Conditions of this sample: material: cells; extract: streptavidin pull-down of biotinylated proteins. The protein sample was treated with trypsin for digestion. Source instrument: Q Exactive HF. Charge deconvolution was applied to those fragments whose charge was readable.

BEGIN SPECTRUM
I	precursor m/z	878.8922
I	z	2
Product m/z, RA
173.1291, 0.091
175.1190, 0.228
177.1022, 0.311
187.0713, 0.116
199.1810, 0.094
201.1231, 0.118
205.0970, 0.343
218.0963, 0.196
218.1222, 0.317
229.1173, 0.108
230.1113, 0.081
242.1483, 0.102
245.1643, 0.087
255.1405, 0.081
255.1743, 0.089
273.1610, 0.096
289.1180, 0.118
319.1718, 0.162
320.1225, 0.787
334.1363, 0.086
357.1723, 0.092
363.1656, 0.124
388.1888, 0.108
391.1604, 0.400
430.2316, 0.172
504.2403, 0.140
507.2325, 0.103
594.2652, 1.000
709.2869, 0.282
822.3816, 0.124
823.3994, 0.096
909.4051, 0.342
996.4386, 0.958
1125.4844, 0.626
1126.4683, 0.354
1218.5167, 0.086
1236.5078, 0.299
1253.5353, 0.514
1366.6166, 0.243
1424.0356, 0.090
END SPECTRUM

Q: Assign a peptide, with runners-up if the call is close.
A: GFDALQESSLDSGMSGR (prob. 99%)

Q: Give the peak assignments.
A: 173.1291 SL-CO internal; 175.1190 y1; 177.1022 a2; 187.0713 DA internal; 201.1231 SL internal; 205.0970 b2; 229.1173 LD internal; 242.1483 LQ internal; 319.1718 y3; 320.1225 b3; 334.1363 FDA internal; 363.1656 a4; 391.1604 b4; 504.2403 b5; 507.2325 y5; 594.2652 y6; 709.2869 y7; 822.3816 y8; 909.4051 y9; 996.4386 y10; 1125.4844 y11; 1236.5078 y12-NH3; 1253.5353 y12; 1366.6166 y13

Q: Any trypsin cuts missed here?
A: There are none.

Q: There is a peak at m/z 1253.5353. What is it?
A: Ion: y12. m/z: 1253.5353. Corresponds to the last 12 residues (QESSLDSGMSGR), charge 1+.

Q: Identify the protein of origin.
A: E1A-binding protein p400 (EP400, Q96L91), residues 920 to 936.